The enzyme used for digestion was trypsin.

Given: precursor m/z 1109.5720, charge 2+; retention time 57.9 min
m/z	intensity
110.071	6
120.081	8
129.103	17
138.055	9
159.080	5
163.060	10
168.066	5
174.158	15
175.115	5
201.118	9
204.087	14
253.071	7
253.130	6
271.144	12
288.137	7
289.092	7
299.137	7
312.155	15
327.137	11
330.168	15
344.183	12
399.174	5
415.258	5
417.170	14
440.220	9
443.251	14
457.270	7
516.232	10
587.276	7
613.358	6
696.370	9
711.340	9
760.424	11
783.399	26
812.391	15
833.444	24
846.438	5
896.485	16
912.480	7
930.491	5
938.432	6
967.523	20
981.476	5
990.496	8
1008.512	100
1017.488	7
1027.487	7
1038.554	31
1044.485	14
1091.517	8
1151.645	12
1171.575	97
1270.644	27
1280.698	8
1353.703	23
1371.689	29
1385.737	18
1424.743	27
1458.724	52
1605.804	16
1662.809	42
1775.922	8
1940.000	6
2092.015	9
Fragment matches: 711.340 y6 | 812.391 y7 | 1008.512 y9 | 1171.575 y10 | 1270.644 y11 | 1371.689 y12 | 1458.724 y13 | 1605.804 y14 | 1662.809 y15 | 330.168 b3 | 443.251 b4 | 613.358 b6 | 760.424 b7 | 990.496 y9-H2O | 312.155 b3-H2O | 930.491 b9-H2O | 415.258 a4 | 344.183 internal-TEL | 120.081 F immonium
Assignment: VTELLGFSTVYPVTGQTYSR
Confidence: very strong
PTMs: none
Chemical formula: C101H156N24O32
Calculated mass: 2217.1317 Da
Precursor mass error: -1.0 ppm
Share of listed intensity explained: 49%
Bond coverage: 11 of 19
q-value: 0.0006